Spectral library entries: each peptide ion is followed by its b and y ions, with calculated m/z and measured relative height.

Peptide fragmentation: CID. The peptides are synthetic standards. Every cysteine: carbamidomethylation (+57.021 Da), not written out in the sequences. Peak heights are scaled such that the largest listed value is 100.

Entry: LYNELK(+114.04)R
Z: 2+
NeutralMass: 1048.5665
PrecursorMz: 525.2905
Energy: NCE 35
m_z: [175.1190, 277.1547, 330.1954, 387.2169, 391.1976, 417.2568, 438.2347, 468.7485, 530.3409, 633.3243, 659.3835, 773.4265, 875.4622, 936.4897]
rel: [7, 22, 1, 16, 7, 25, 3, 54, 10, 5, 23, 100, 12, 5]
ann: ["y1", "b2", "y4++", "y5++", "b3", "y2", "b6++", "y6++", "y3", "b5", "y4", "y5", "b6", "y6"]

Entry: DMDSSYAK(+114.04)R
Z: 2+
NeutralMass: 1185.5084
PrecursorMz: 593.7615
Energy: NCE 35
m_z: [175.1190, 247.0747, 362.1017, 369.6983, 413.2143, 417.2568, 449.1337, 470.7278, 488.2939, 506.7057, 536.1657, 651.3573, 699.2290, 738.3893, 770.2662, 825.4213, 940.4483, 1012.4041]
rel: [15, 36, 43, 17, 15, 49, 35, 27, 100, 2, 77, 68, 7, 56, 10, 49, 35, 6]
ann: ["y1", "b2", "b3", "y5++", "y6++", "y2", "b4", "y7++", "y3", "b8++", "b5", "y4", "b6", "y5", "b7", "y6", "y7", "b8"]

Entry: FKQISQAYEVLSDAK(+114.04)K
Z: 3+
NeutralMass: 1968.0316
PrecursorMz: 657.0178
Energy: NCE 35
m_z: [195.1290, 259.1603, 276.1707, 288.1610, 302.6763, 331.6770, 366.7056, 388.2191, 389.2507, 402.2242, 404.2292, 437.7533, 460.2878, 483.7558, 502.2746, 517.3133, 548.2771, 575.3148, 583.8062, 597.8113, 604.3453, 619.3248, 662.3468, 683.3541, 697.8694, 726.8701, 732.4039, 755.3828, 775.4308, 783.4121, 790.9014, 803.4410, 847.4414, 874.4993, 911.9703, 966.5043, 1003.5419, 1095.5470, 1166.6052, 1194.6154, 1307.6995]
rel: [2, 1, 17, 1, 4, 5, 3, 14, 17, 3, 8, 10, 54, 9, 6, 20, 43, 83, 62, 62, 11, 53, 54, 5, 13, 23, 19, 35, 100, 15, 7, 15, 62, 32, 58, 11, 16, 28, 2, 24, 2]
ann: ["y2++", "b4++", "b2", "y4++", "b5++", "y5++", "b6++", "y6++", "y2", "b7++", "b3", "y7++", "y3", "b8++", "y8++", "b4", "b9++", "y4", "y9++", "b10++", "b5", "y10++", "y5", "y11++", "b12++", "y12++", "b6", "b13++", "y6", "y13++", "b14++", "b7", "y14++", "y7", "b15++", "b8", "y8", "b9", "y9", "b10", "b11"]

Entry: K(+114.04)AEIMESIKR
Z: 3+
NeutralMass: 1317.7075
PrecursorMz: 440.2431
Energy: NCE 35
m_z: [175.1190, 252.1686, 278.6581, 303.2139, 314.1823, 316.6899, 382.2102, 408.6996, 416.2980, 503.3300, 538.7921, 556.3090, 572.8052, 632.3726, 687.3494, 763.4131, 816.3920, 876.4971]
rel: [5, 25, 2, 9, 6, 5, 13, 10, 6, 100, 22, 15, 1, 18, 6, 5, 5, 1]
ann: ["y1", "y4++", "b4++", "y2", "b2", "y5++", "y6++", "b6++", "y3", "y4", "y9++", "b4", "b9++", "y5", "b5", "y6", "b6", "y7"]

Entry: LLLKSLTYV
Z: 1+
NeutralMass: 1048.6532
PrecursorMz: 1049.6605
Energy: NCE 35
m_z: [340.2595, 468.3544, 555.3865, 668.4705, 710.4083, 769.5182, 823.4924, 932.5815]
rel: [2, 4, 8, 20, 10, 40, 12, 100]
ann: ["b3", "b4", "b5", "b6", "y6", "b7", "y7", "b8"]

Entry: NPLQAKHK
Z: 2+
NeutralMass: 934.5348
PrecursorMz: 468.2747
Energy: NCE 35
m_z: [147.1128, 212.1030, 242.1555, 284.1717, 325.1870, 326.6925, 362.7269, 395.2219, 411.2532, 412.2667, 453.2456, 483.3038, 524.2827, 611.3624, 652.3777, 724.4464, 789.4366, 821.4992]
rel: [19, 29, 10, 92, 48, 8, 69, 25, 100, 74, 41, 47, 49, 79, 95, 30, 14, 4]
ann: ["y1", "b2", "y4++", "y2", "b3", "b6++", "y6++", "b7++", "y7++", "y3", "b4", "y4", "b5", "y5", "b6", "y6", "b7", "y7"]

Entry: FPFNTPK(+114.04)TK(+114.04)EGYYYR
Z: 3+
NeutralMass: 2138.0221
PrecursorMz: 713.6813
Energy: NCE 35
m_z: [245.1284, 251.1264, 332.6581, 338.1823, 361.1689, 392.1969, 473.7427, 501.2456, 506.2398, 524.2665, 546.7591, 597.2829, 607.2875, 645.3355, 664.3090, 704.3402, 718.3519, 721.3304, 738.3675, 766.8782, 817.4021, 819.8992, 850.3730, 874.4235, 901.4308, 946.4781, 947.9578, 982.9625, 996.4841, 1047.5258, 1092.5109, 1193.5586, 1289.6637, 1532.7493]
rel: [9, 13, 1, 5, 1, 7, 6, 19, 8, 5, 14, 32, 21, 19, 90, 78, 1, 47, 7, 100, 35, 15, 39, 29, 9, 7, 67, 4, 12, 6, 7, 9, 1, 1]
ann: ["b2", "y3++", "y4++", "y2", "y5++", "b3", "b7++", "y3", "b4", "b8++", "y7++", "y8++", "b5", "b9++", "y4", "b6", "y9++", "y5", "b11++", "y10++", "y11++", "b12++", "y6", "y12++", "b13++", "b7", "y13++", "b14++", "y14++", "b8", "y7", "y8", "b9", "y10"]

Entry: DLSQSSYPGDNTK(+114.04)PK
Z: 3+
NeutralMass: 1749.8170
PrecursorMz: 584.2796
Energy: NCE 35
m_z: [229.1183, 244.1656, 316.1503, 351.2007, 444.2089, 485.7513, 486.3035, 531.2409, 567.2829, 610.7990, 654.3149, 701.3940, 718.3442, 754.3366, 761.8602, 781.3363, 970.4952]
rel: [8, 3, 2, 1, 1, 17, 7, 2, 8, 5, 15, 2, 13, 1, 100, 2, 3]
ann: ["b2", "y2", "b3", "y5++", "b4", "y8++", "y3", "b5", "y9++", "y10++", "y11++", "y5", "y12++", "b13++", "y13++", "b7", "y8"]

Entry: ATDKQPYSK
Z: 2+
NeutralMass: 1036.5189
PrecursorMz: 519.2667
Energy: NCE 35
m_z: [173.0921, 234.1448, 375.7109, 397.2082, 416.2140, 433.2243, 446.2140, 483.7482, 494.2609, 544.2725, 622.3195, 750.4145, 804.3887, 865.4414, 891.4207]
rel: [7, 5, 5, 5, 7, 21, 5, 36, 21, 7, 100, 5, 5, 17, 7]
ann: ["b2", "y2", "y6++", "y3", "b4", "y7++", "b8++", "y8++", "y4", "b5", "y5", "y6", "b7", "y7", "b8"]

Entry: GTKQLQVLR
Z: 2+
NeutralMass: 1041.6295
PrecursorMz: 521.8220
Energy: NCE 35
m_z: [175.1190, 208.1186, 287.1714, 288.2030, 387.2714, 415.2299, 434.7662, 442.7874, 493.3113, 515.3300, 528.3140, 628.4141, 656.3726, 755.4410, 756.4727, 868.5251, 884.5676]
rel: [11, 4, 6, 12, 17, 21, 10, 71, 13, 34, 5, 73, 6, 7, 100, 15, 7]
ann: ["y1", "b4++", "b3", "y2", "y3", "b4", "b8++", "y7++", "y8++", "y4", "b5", "y5", "b6", "b7", "y6", "b8", "y7"]

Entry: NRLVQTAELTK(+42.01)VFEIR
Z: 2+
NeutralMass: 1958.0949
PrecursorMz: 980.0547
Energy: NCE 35
m_z: [288.2030, 384.2354, 417.2456, 483.3038, 513.2905, 524.3135, 564.3140, 611.3624, 648.8671, 663.3824, 674.8772, 698.4014, 712.4100, 738.9065, 771.9355, 783.4471, 788.4407, 833.4880, 836.4568, 844.9827, 912.4897, 923.0333, 934.5356, 1025.5739, 1047.6198, 1126.6215, 1176.6624, 1247.6995, 1296.7271, 1348.7471, 1395.7954, 1476.8057, 1542.8639, 1575.8740, 1671.9065, 1688.9581, 1784.9905]
rel: [26, 3, 7, 8, 2, 1, 16, 9, 5, 15, 2, 4, 6, 3, 4, 9, 2, 20, 6, 35, 40, 9, 41, 19, 48, 14, 28, 26, 21, 36, 27, 22, 23, 23, 100, 28, 29]
ann: ["y2", "b3", "y3", "b4", "b9++", "y8++", "y4", "b5", "b11++", "y5", "y11++", "b12++", "b6", "y12++", "b13++", "b7", "y13++", "y6", "b14++", "y14++", "b8", "y15++", "y7", "b9", "y8", "b10", "y9", "y10", "b11", "y11", "b12", "y12", "b13", "y13", "b14", "y14", "b15"]

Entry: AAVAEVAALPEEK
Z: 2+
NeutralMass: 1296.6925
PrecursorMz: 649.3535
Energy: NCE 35
m_z: [242.1499, 276.1554, 313.1870, 442.2296, 502.2508, 541.2980, 578.3164, 612.3351, 613.8350, 615.3348, 683.3723, 686.3719, 757.4091, 796.4564, 856.4775, 985.5201, 1022.5517, 1056.5571, 1151.5942]
rel: [1, 2, 1, 4, 100, 11, 3, 14, 4, 26, 24, 22, 19, 87, 8, 4, 2, 4, 2]
ann: ["b3", "y2", "b4", "b5", "y4", "b6", "y11++", "b7", "y12++", "y5", "b8", "y6", "y7", "b9", "y8", "y9", "b11", "y10", "b12"]

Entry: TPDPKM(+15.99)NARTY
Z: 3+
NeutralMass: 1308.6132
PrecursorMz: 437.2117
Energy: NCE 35
m_z: [199.1077, 314.1347, 386.1763, 450.2238, 498.7502, 510.2671, 539.2824, 556.2637, 604.7900, 624.3100, 771.3454]
rel: [6, 17, 1, 2, 100, 2, 2, 15, 13, 3, 1]
ann: ["b2", "b3", "y6++", "y7++", "y8++", "y4", "b5", "y9++", "y10++", "y5", "y6"]